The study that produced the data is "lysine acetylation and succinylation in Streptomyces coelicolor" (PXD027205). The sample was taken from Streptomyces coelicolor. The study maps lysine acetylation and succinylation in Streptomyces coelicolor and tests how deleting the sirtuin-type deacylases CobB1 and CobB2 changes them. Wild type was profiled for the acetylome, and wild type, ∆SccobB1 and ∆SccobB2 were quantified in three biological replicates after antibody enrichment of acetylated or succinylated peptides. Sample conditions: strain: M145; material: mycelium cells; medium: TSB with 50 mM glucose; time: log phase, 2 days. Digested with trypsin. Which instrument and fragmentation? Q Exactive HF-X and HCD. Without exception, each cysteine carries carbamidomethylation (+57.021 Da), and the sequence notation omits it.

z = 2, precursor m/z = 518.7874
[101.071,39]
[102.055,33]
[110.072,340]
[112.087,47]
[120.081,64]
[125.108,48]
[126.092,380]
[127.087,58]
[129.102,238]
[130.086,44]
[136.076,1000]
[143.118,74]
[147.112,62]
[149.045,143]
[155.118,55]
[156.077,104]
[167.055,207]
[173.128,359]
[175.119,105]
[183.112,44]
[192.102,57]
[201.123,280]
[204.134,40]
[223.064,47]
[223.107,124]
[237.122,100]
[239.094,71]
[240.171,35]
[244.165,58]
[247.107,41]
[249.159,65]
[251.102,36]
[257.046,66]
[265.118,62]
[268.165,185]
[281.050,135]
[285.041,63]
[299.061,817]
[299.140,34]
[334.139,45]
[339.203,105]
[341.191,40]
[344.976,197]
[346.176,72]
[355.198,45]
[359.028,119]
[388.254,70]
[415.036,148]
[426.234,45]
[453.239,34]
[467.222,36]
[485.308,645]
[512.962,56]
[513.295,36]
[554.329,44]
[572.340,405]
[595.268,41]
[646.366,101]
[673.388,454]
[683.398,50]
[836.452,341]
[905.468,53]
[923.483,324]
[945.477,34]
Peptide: LSYTSPK[Acetyl]AK
Probability: 99%
Modifications: acetylation on K7 | Chemical formula: C47H77N11O15 | Backbone bonds with an ion: 7 of 8 | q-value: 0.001 | Organism: Streptomyces coelicolor
Fragment annotation: 147.112 [y1 +K], 388.254 [y3 +K[Acetyl]A], 485.308 [y4 +P], 572.340 [y5 +S], 673.388 [y6 +T], 836.452 [y7 +Y], 923.483 [y8 +S], 201.123 [b2 +LS], 129.102 [y1-H2O], 130.086 [y1-NH3], 554.329 [y5-H2O], 905.468 [y8-H2O], 453.239 [y8-H2O++], 183.112 [b2-H2O], 346.176 [b3-H2O], 173.128 [a2], 223.107 [internal SY-CO], 237.122 [internal YT-CO], 240.171 [internal PK[Acetyl]-CO], 247.107 [internal YT-H2O], 251.102 [internal SY], 265.118 [internal YT], 268.165 [internal PK[Acetyl]], 339.203 [internal PK[Acetyl]A], 355.198 [internal SPK[Acetyl]], 426.234 [internal SPK[Acetyl]A], 126.092 [immonium K(ac)-NH3], 136.076 [immonium Y], 143.118 [immonium K(ac)]